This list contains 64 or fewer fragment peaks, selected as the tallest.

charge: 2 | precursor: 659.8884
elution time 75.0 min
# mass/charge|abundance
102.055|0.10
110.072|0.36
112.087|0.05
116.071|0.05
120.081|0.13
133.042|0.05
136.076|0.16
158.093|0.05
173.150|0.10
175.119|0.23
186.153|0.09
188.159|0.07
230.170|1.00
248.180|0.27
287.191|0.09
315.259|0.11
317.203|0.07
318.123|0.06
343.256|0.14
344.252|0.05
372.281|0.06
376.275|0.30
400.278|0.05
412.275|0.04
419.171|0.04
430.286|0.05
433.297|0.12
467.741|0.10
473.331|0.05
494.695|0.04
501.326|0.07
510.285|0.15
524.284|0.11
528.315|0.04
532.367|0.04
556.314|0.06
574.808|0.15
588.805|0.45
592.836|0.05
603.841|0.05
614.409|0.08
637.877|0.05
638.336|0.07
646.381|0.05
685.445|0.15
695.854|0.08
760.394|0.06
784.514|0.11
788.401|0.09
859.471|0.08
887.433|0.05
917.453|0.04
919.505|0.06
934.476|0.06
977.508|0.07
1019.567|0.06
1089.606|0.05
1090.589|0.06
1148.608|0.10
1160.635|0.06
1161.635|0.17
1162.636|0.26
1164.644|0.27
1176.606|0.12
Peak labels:
m/z 175.119: y(1)+
m/z 919.505: y(8)+
m/z 287.191: b(1)+
m/z 400.278: b(2)+
m/z 501.326: b(3)+
m/z 614.409: b(4)+
m/z 685.445: b(5)+
m/z 784.514: b(6)+
m/z 158.093: y(1)-NH3+
m/z 318.123: y(2)-NH3+
m/z 419.171: y(3)-NH3+
m/z 372.281: a(2)+
m/z 473.331: a(3)+
m/z 112.087: imm. R-NH3
m/z 133.042: imm. C(cam)
m/z 230.170: intact tag
Assignment: [TMT6plex]-GITLAVVTC[Carbamidomethyl]R [good]
Formula: C54[13C]4H104N15[15N]O16S
Precursor error: -1.4 ppm
Backbone bonds with an ion: 7 of 9
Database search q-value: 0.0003
Organism: Canis lupus

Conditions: Source organism: Canis lupus familiaris. Recorded for this sample: material: cerebrospinal fluid; multiplexed groups: intervertebral disc herniation and healthy control, with pooled internal standard. The proteins were cleaved with trypsin. The mass spectrometer used for acquisition was Q Exactive Plus.